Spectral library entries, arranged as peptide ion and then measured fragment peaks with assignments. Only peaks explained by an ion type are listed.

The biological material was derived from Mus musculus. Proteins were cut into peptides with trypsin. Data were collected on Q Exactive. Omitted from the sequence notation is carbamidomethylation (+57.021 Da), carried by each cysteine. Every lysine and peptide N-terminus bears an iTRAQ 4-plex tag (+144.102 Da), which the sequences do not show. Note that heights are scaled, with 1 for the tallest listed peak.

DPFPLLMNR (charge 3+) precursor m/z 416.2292
(104.053,0.16) [imm(M)]; (120.081,0.77) [imm(F)]; (145.108,0.42) [tag ion]; (158.092,0.27) [y1-NH3+]; (175.119,0.90) [y1+]; (183.149,0.16) [internal PL-CO];
(211.144,0.11) [internal PL]; (245.129,0.09) [internal PF]; (260.136,0.52) [b1+]; (272.135,0.27) [y2-NH3+]; (289.161,0.13) [y2+]; (357.188,0.23) [b2+];
(403.175,0.12) [y3-NH3+]; (420.202,0.45) [y3+]; (476.263,0.43) [a3+]; (504.258,1.00) [b3+]; (533.286,0.73) [y4+]; (646.368,0.21) [y5+];
(743.425,0.09) [y6+]
Match probability: 99%

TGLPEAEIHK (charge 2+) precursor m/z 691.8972
(110.071,0.12) [imm(H)]; (145.108,0.21) [tag ion]; (218.161,0.17) [a1+]; (246.156,0.35) [b1+]; (291.215,0.67) [y1+]; (298.138,0.10) [internal PEA];
(303.178,0.29) [b2+]; (388.267,1.00) [a3+]; (416.262,0.82) [b3+]; (427.182,0.24) [internal PEAE]; (428.274,0.89) [y2+]; (540.266,0.10) [internal PEAEI];
(541.358,0.26) [y3+]; (642.358,0.09) [b5+]; (670.400,0.09) [y4+]; (713.396,0.08) [b6+]; (741.439,0.17) [y5+]; (842.439,0.19) [b7+];
(967.534,0.64) [y7+]
Match probability: 99%